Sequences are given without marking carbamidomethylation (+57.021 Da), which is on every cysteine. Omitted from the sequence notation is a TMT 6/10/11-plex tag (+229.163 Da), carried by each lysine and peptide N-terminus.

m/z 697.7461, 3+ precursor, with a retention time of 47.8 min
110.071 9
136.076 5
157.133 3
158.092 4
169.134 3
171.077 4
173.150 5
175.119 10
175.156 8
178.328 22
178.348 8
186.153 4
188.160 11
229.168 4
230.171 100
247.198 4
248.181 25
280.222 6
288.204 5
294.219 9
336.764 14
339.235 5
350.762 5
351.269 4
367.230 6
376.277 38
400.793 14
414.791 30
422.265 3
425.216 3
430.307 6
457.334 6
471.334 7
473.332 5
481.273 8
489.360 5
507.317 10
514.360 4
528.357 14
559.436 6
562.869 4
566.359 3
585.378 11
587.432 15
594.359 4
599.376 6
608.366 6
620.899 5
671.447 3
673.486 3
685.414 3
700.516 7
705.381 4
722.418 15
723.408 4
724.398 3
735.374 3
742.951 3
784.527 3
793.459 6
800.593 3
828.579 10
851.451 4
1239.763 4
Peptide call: KIQINNAENTMK - confident
Modified residues: only the fixed ones | Theoretical neutral mass: 2090.2126 Da | Intensity explained: 52% | Bond coverage: 11 of 11 | From protein: Laminin subunit alpha-4 (LAMA4, Q16363) | Protein positions: 336-347 | Taxon: Homo sapiens | Measured neutral mass: 2090.216 Da | Residues whose order the peaks leave open: none
Matched peaks: 230.17 = cleaved tag, 376.28 = y1, 414.79 = b3^2, 587.43 = b1, 722.42 = y4, 528.36 = b5^2, 585.38 = b6^2, 828.58 = b3, 507.32 = y2, 294.22 = b1^2, 471.33 = b4^2, 700.52 = b2, 559.44 = a1, 608.37 = y3, 350.76 = b2^2, 620.90 = b7^2, 705.38 = y4-17, 851.45 = y5, 685.41 = b8^2

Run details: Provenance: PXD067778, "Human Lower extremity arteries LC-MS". Source organism: Homo sapiens. Sample conditions: material: lower extremity artery. For digestion, trypsin was used. Tandem mass spectra were obtained on TripleTOF 5600 by means of HCD fragmentation.